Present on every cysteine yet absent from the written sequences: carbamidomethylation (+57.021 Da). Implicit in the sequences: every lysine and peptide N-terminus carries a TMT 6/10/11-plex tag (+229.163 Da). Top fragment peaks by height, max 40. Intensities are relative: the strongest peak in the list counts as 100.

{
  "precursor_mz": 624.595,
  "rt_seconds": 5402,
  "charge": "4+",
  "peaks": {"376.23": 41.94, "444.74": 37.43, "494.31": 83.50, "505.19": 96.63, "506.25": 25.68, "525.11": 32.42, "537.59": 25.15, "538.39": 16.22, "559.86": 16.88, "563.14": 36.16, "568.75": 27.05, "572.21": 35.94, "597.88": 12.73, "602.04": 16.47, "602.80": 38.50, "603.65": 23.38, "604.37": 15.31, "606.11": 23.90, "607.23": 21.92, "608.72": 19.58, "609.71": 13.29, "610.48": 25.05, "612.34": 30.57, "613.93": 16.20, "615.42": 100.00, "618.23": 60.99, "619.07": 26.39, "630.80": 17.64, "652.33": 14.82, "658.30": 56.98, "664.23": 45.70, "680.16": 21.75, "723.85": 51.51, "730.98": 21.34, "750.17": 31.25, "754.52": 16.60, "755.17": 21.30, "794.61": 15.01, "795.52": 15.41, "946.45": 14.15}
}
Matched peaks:
376.23: y1 +K
505.19: y2 +E
604.37: y3 +V
568.75: y9++
618.23: y10++ +V
755.17: y13++ +SSV
630.80: b11++
723.85: b13++ +VS
946.45: b18++
506.25: y2 isotope
Proposed peptides:
- ISTATNAVSSVVSAASDTVEK (confidence 90%)
Calculated monoisotopic mass: 2494.3532 Da; Bond coverage: 7 of 20; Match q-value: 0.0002; Protein: 480-kDa ankyrinG (Ank3, W6PPR4); Location: 1744-1764; Species: Mus musculus; Observed mass: 2494.351 Da; Stretches of unproven order: I1-V8, S9-V11, A14-T18

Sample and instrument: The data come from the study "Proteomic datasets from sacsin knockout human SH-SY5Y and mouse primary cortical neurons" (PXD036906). The sample material stems from Mus musculus. The enzyme used for digestion was trypsin. Ions fragmented via CID. Fragments were measured at unit resolution, so match them within 0.5 m/z.